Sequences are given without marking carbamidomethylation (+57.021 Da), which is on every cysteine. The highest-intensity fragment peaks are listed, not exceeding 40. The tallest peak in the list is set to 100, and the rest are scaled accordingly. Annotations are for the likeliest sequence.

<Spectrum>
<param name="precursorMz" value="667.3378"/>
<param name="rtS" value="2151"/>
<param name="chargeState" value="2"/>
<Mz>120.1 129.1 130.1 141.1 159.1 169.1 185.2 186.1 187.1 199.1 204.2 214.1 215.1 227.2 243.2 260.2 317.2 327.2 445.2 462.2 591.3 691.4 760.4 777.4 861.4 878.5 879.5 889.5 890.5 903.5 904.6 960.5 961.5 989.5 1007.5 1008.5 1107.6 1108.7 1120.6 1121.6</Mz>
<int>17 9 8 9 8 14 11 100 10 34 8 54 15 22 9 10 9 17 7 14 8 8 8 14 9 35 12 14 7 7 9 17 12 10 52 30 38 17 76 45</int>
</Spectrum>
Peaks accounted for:
129.1: y1-H2O
159.1: Imm-W
186.1: a2
214.1: b2
243.2: y2-NH3
260.2: y2
327.2: b3
445.2: y4-NH3
462.2: y4
591.3: y5
760.4: y6-NH3
777.4: y6
861.4: y7-NH3
878.5: y7
879.5: y7 isotope
989.5: y8-H2O
1007.5: y8
1008.5: y8 isotope
1120.6: y9
1121.6: y9 isotope
Suggested sequence: NVIETWESDIK [near certain, 99%]
Mods: none; Theoretical neutral mass: 1332.6561 Da; Precursor mass error: +3.7 ppm; Share of listed intensity explained: 65%; Backbone bonds with an ion: 7 of 10; Source protein: DNA polymerase (Nmar_0948, A9A2D3); Protein's organism: Nitrosopumilus maritimus

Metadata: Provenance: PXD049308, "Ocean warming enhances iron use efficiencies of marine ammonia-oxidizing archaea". Sample organism: Nitrosopumilus maritimus SCM1. Mid-exponential cells; proteins extracted by modified bead-beating method, trypsin digested; LC-MS/MS on Dionex nanoLC coupled to Thermo Orbitrap Fusion. Experimental condition: strain: SCM1; material: whole cells; medium: trace metal clean medium with 1 mM ammonia. Peptides were produced with trypsin as the protease. Instrument of acquisition: Orbitrap Fusion. Expect fragment mass errors of up to 0.5 m/z.